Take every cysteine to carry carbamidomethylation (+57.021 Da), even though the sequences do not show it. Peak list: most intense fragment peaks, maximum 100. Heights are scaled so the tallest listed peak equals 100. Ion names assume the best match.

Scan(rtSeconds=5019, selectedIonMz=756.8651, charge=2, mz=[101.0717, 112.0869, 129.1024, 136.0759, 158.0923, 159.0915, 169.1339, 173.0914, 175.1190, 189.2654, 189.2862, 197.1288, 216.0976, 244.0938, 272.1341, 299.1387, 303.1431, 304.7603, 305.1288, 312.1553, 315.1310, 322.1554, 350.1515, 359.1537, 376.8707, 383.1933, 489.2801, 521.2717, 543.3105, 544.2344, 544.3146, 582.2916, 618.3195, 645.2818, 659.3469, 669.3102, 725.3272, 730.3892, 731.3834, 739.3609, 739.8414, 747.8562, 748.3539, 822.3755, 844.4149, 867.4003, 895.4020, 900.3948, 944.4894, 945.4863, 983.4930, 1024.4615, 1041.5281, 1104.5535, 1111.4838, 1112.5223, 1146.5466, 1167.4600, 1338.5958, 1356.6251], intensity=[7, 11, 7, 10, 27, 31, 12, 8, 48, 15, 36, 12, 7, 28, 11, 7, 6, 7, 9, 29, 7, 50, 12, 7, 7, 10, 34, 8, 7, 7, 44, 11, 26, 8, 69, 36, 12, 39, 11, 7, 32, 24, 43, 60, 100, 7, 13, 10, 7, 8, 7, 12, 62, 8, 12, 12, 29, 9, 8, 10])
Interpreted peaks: 175.1190 -> y1, 489.2801 -> y5, 618.3195 -> y6, 844.4149 -> y8, 582.2916 -> y10++, 350.1515 -> b2, 669.3102 -> b4, 895.4020 -> b6, 1024.4615 -> b7, 1111.4838 -> b8, 1338.5958 -> b11, 158.0923 -> y1-NH3, 272.1341 -> y3-NH3, 983.4930 -> y9-NH3, 1146.5466 -> y10-NH3, 322.1554 -> a2, 747.8562 -> precursor-H2O++, 748.3539 -> precursor-NH3++, 112.0869 -> immonium R-NH3, 136.0759 -> immonium Y, 159.0915 -> immonium W
Leading candidate: WYYRPEESIGGR, strong; or WYYRPEESLGGR, very weak
Mass alone cannot separate the I and L versions.
Modified residues: none; Precursor error: -0.1 ppm; Backbone bonds with an ion: 6 of 11; Order not shown by the fragments: W1-Y2, Y3-R4, P5-E6, I9-G11

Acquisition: Protease for the digest: trypsin. The data come from Q Exactive.